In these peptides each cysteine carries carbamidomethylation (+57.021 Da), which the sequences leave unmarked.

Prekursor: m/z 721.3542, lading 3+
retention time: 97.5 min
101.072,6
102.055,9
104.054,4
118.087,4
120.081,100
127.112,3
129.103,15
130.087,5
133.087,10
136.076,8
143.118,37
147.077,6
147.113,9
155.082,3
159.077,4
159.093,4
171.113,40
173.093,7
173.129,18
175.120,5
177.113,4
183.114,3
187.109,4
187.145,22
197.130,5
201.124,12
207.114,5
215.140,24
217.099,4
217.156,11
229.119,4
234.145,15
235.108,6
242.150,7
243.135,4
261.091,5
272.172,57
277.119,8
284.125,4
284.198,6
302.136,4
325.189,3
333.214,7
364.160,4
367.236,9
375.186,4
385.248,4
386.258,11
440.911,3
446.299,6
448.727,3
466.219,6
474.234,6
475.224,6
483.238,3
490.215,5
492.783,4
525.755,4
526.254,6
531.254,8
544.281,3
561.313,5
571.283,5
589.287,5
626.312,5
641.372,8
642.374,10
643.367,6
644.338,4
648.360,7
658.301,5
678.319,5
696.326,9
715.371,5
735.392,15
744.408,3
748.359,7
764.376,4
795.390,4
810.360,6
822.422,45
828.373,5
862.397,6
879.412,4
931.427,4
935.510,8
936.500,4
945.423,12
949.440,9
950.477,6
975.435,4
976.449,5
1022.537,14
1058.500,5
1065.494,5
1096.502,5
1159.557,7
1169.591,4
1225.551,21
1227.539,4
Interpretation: AVATEADSTFFSISSSDLVSK, 99%
Modifications: none
Elemental formula: C94H148N22O36
Precursor error: -0.9 ppm
Matched intensity: 51%
Backbone bonds with an ion: 13 of 20
Taxon: Marchantia polymorpha
Neutral mass: 2161.041 Da
Residues the ladder does not order: A1-V2, T4-D7, S8-F10, S16-D17
Matched peaks: {"immonium E": 102.055, "immonium F": 120.081, "y1-H2O": 129.103, "y1-NH3": 130.087, "a2": 143.118, "y1": 147.113, "int. AT-H2O": 155.082, "b2": 171.113, "int. AT": 173.093, "int. SI-CO": 173.129, "int. SI-H2O": 183.114, "int. VS": 187.109, "int. SI": 201.124, "int. FS-CO": 207.114, "y4-NH3++": 215.140, "int. FS-H2O": 217.099, "int. DL": 229.119, "y2": 234.145, "int. FS": 235.108, "b3": 242.150, "int. ATE-H2O": 284.125, "int. ATE": 302.136, "b4-H2O": 325.189, "y3": 333.214, "int. SISS": 375.186, "y4": 446.299, "y6": 648.360, "b7": 658.301, "y7": 735.392, "y8": 822.422, "b9-H2O": 828.373, "y9": 935.510, "b10-H2O": 975.435, "y10": 1022.537, "y11": 1169.591, "b12": 1227.539}

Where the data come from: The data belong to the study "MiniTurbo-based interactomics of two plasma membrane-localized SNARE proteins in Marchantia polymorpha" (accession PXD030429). organism=Marchantia polymorpha. The digest was prepared with trypsin. Run on Q Exactive, fragmented with HCD.